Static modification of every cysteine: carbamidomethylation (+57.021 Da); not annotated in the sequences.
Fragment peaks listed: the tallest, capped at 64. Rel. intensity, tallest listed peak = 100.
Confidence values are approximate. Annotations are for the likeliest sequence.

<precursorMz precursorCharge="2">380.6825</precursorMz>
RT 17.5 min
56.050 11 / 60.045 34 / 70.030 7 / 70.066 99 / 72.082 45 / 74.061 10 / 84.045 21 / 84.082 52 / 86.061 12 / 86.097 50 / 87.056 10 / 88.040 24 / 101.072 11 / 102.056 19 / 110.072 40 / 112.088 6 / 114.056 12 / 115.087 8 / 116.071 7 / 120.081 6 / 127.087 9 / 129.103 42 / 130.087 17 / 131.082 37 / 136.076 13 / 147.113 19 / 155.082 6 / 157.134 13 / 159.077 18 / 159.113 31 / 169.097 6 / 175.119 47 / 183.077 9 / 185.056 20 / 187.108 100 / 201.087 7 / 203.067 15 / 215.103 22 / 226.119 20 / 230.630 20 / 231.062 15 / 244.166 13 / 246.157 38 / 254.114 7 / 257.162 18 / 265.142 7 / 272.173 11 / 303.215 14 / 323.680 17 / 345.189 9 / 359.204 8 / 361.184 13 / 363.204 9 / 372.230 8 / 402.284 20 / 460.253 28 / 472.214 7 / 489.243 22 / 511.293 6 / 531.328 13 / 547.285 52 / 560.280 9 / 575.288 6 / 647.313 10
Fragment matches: 175.119 (y1), 246.157 (y2), 361.184 (y3), 489.243 (y4), 560.280 (y5), 647.313 (y6), 114.056 (b1), 201.087 (b2), 472.214 (y4-NH3), 183.077 (b2-H2O), 254.114 (b3-H2O), 86.061 (a1), 60.045 (S immonium), 84.045 (Q-NH3 immonium), 88.040 (D immonium), 101.072 (Q immonium), 112.088 (R-NH3 immonium)
Interpretation: (+42.01)-ASAQDAR
Certainty: 90%
Bond coverage: 6 of 6
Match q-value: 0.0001
Residues the ladder does not order: none

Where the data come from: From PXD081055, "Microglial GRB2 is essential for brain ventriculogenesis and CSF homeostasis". Sample species: Mus musculus. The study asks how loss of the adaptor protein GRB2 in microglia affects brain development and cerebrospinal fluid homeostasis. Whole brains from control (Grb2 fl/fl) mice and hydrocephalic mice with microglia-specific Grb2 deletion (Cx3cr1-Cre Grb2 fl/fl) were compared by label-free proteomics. Sample conditions: material: whole brain; genotype: wild type (Grb2 fl/fl control). The protein sample was treated with trypsin for digestion. These are HCD spectra acquired on Q Exactive Plus.